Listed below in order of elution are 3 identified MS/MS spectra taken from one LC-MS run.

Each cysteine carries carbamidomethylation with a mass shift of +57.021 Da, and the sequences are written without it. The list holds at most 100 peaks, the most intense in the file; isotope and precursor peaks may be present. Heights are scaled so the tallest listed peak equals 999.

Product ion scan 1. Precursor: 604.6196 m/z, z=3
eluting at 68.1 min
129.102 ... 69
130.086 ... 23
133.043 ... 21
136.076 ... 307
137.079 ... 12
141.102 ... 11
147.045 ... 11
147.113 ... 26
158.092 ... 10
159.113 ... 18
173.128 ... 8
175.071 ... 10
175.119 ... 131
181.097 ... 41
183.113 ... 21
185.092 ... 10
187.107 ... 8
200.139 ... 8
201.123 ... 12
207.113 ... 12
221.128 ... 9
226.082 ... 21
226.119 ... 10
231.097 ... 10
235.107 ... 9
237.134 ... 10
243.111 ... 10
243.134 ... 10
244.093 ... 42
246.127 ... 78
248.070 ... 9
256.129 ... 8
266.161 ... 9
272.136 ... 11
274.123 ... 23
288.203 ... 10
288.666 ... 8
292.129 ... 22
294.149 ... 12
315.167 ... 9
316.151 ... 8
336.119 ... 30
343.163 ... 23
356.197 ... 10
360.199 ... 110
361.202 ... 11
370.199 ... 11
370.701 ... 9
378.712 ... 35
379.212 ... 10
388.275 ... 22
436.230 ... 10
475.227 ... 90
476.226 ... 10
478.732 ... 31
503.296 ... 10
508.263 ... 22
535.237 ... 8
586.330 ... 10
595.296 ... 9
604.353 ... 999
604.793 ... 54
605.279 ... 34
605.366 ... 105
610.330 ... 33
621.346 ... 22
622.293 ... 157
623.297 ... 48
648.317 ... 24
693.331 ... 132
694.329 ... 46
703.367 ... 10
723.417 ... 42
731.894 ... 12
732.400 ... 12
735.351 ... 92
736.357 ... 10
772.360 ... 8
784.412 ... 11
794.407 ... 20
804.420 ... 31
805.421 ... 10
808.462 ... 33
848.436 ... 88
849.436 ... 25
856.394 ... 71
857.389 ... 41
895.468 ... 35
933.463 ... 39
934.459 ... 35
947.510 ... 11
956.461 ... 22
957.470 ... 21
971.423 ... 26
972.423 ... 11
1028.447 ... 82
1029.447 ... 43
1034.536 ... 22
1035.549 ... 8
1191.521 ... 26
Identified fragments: 175.119 (y1 +R), 360.199 (y3 +AN), 475.227 (y4 +D), 622.293 (y5 +F), 693.331 (y6 +A), 856.394 (y7 +Y), 971.423 (y8 +D), 1028.447 (y9 +G), 266.161 (b2 +HK), 508.263 (b4 +QN), 621.346 (b5 +L), 784.412 (b6 +Y), 956.461 (b8 +GD), 478.732 (b8(2+)), 158.092 (y1-17), 272.136 (y2-17), 207.113 (internal YA-28), 235.107 (internal YA), 243.111 (internal QN), 336.119 (internal YGD), 136.076 (immonium Y), 137.079 (immonium Y isotope), 361.202 (y3 isotope), 476.226 (y4 isotope), 623.297 (y5 isotope), 694.329 (y6 isotope), 857.389 (y7 isotope), 957.470 (b8 isotope), 972.423 (y8 isotope), 1029.447 (y9 isotope)
Putative peptide: HKQNLYGDYAFDANR
Confidence in the match: 99%
Chemical formula: C80H114N24O25
Precursor mass error: -1.0 ppm
From protein: Adenomatous polyposis coli protein (Apc, Q61315)
Species: Mus musculus
Precursor neutral mass: 1810.837 Da

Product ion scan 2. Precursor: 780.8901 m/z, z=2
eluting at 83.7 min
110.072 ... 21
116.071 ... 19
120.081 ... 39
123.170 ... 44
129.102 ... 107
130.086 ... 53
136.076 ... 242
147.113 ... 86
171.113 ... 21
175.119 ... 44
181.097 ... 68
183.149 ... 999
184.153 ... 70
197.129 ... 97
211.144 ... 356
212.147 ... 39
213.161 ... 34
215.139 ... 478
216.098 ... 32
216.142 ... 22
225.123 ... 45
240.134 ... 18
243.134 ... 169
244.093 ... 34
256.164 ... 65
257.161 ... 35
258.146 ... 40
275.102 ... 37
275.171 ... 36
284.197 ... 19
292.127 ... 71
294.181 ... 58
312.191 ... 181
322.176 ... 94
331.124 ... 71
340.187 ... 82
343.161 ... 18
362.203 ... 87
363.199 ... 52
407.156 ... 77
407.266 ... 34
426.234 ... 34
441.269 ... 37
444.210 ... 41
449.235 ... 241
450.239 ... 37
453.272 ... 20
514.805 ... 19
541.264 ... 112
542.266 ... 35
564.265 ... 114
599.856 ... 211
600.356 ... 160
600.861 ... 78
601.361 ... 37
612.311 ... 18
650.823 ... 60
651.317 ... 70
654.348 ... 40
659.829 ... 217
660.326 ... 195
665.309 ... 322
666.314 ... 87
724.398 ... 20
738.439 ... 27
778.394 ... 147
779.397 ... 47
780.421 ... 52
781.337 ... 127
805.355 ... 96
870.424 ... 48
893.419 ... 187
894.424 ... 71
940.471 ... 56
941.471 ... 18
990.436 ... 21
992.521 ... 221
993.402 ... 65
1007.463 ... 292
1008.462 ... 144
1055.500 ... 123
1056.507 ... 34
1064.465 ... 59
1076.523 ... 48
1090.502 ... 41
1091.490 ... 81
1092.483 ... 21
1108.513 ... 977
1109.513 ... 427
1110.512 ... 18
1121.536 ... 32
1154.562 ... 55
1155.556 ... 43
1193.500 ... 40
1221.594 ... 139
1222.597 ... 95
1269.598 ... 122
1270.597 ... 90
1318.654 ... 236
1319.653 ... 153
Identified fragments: 147.113 (y1 +K), 275.171 (y2 +Q), 362.203 (y3 +S), 449.235 (y4 +S), 564.265 (y5 +D), 665.309 (y6 +T), 778.394 (y7 +I), 893.419 (y8 +D), 1007.463 (y9 +N), 1108.513 (y10 +T), 1221.594 (y11 +I), 1318.654 (y12 +P), 659.829 (y12(2+)), 243.134 (b2 +EL), 340.187 (b3 +P), 453.272 (b4 +I), 129.102 (y1-18), 130.086 (y1-17), 257.161 (y2-18), 258.146 (y2-17), 990.436 (y9-17), 1090.502 (y10-18), 1091.490 (y10-17), 650.823 (y12-18(2+)), 651.317 (y12-17(2+)), 225.123 (b2-18), 322.176 (b3-18), 215.139 (a2), 312.191 (a3), 183.149 (internal LP-28), 211.144 (internal LP), 216.098 (internal TN), 331.124 (internal TND), 343.161 (internal NDI), 426.234 (internal PITN), 444.210 (internal ITND), 541.264 (internal PITND), 654.348 (internal PITNDI), 184.153 (internal LP-28 isotope), 212.147 (internal LP isotope), 216.142 (a2 isotope), 450.239 (y4 isotope), 542.266 (internal PITND isotope), 660.326 (y12(2+) isotope), 666.314 (y6 isotope), 779.397 (y7 isotope), 894.424 (y8 isotope), 1008.462 (y9 isotope), 1092.483 (y10-17 isotope), 1109.513 (y10 isotope), 1110.512 (y10 2nd isotope), 1222.597 (y11 isotope), 1319.653 (y12 isotope)
Putative peptide: ELPITNDITDSSQK
Confidence in the match: 99%
Chemical formula: C65H109N17O27
Precursor mass error: -1.4 ppm
From protein: Ankyrin-2 (Ank2, Q8C8R3)
Species: Mus musculus
Precursor neutral mass: 1559.766 Da

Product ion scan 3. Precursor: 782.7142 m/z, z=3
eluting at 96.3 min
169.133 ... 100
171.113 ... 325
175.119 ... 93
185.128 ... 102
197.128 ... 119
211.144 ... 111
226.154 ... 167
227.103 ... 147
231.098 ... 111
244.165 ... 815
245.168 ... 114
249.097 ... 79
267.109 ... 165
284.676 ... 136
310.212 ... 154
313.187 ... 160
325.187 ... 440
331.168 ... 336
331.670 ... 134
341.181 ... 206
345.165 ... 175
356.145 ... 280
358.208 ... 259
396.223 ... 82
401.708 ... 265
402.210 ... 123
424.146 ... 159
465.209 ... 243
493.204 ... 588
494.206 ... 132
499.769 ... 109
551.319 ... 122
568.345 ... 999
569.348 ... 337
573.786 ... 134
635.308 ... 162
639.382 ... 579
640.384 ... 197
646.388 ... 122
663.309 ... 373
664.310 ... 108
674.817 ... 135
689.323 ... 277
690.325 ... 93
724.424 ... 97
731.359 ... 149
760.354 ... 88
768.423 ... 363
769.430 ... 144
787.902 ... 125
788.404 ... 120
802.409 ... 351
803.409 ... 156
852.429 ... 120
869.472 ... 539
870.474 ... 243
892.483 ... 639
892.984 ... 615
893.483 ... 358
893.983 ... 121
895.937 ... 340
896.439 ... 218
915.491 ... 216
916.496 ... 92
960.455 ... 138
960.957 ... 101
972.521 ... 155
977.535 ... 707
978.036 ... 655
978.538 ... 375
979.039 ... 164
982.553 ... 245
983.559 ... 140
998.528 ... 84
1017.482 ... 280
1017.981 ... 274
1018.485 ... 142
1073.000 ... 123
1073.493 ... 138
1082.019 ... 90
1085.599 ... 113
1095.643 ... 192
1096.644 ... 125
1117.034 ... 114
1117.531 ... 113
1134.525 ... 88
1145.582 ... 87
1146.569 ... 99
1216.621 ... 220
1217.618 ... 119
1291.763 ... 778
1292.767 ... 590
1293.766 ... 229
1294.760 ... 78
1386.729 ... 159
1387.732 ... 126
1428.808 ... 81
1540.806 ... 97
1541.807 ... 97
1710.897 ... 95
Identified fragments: 175.119 (y1 +R), 646.388 (y5), 1146.569 (y10), 573.786 (y10(2+)), 674.817 (y12(2+) +SD), 731.359 (y13(2+) +I), 787.902 (y14(2+) +L), 852.429 (y15(2+) +E), 895.937 (y16(2+) +S), 960.455 (y17(2+) +E), 1017.482 (y18(2+) +N), 1117.034 (y20(2+) +AQ), 185.128 (b2 +IA), 313.187 (b3 +Q), 998.528 (b9), 1073.000 (y19-17(2+)), 788.404 (y14(2+) isotope), 896.439 (y16(2+) isotope), 960.957 (y17(2+) isotope), 1017.981 (y18(2+) isotope), 1018.485 (y18(2+) 2nd isotope), 1073.493 (y19-17(2+) isotope), 1117.531 (y20(2+) isotope)
Putative peptide: IAQNESELISDEAQGDMALRR
Confidence in the match: 90%
Chemical formula: C95H160N30O37S
Precursor mass error: -3.1 ppm
From protein: Unconventional myosin-VI (Myo6, Q64331)
Species: Mus musculus
Precursor neutral mass: 2345.121 Da

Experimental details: In terms of species, the sample is from Mus musculus. Protease used: trypsin. The measurements used Q Exactive Plus as the mass spectrometer and HCD for fragmentation.